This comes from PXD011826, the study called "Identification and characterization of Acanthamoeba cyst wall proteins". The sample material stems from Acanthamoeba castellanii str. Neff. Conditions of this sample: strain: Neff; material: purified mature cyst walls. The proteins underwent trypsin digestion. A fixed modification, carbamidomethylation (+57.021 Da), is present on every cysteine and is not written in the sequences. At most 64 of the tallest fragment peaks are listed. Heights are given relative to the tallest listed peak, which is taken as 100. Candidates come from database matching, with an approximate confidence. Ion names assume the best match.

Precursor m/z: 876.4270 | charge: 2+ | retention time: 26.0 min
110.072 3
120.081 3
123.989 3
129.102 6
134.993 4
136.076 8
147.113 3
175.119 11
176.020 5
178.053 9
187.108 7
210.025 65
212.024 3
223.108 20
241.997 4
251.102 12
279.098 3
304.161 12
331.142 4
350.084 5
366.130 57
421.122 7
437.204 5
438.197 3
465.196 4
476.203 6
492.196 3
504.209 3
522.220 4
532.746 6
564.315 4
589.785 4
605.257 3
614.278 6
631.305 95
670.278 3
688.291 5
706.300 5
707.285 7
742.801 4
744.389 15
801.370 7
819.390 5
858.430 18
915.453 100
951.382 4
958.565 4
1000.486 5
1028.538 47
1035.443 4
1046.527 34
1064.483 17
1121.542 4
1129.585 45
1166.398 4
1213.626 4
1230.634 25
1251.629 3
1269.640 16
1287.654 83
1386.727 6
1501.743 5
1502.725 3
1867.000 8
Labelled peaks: 175.119 [y1 +R], 304.161 [y2 +E], 631.305 [y5 +PTE], 744.389 [y6 +I], 858.430 [y7 +N], 915.453 [y8 +G], 1028.538 [y9 +L], 1129.585 [y10 +T], 1230.634 [y11 +T], 1287.654 [y12 +G], 1386.727 [y13 +V], 1501.743 [y14 +D], 251.102 [b2 +SY], 366.130 [b3 +D], 465.196 [b4 +V], 522.220 [b5 +G], 1121.542 [b11], 614.278 [y5-NH3], 1269.640 [y12-H2O], 504.209 [b5-H2O], 605.257 [b6-H2O], 706.300 [b7-H2O], 819.390 [b8-H2O], 223.108 [a2], 437.204 [a4], 279.098 [YD internal], 136.076 [imm Y]
Candidate: SYDVGTTLGNIPTEER (99%)
Mods: none | Formula: C74H118N20O29 | Monoisotopic mass: 1750.8374 Da | Precursor mass error: +1.2 ppm | Intensity explained: 69% | Backbone bonds with an ion: 12 of 15 | Organism: Acanthamoeba castellanii | Residues the ladder does not order: S1-Y2, P12-E14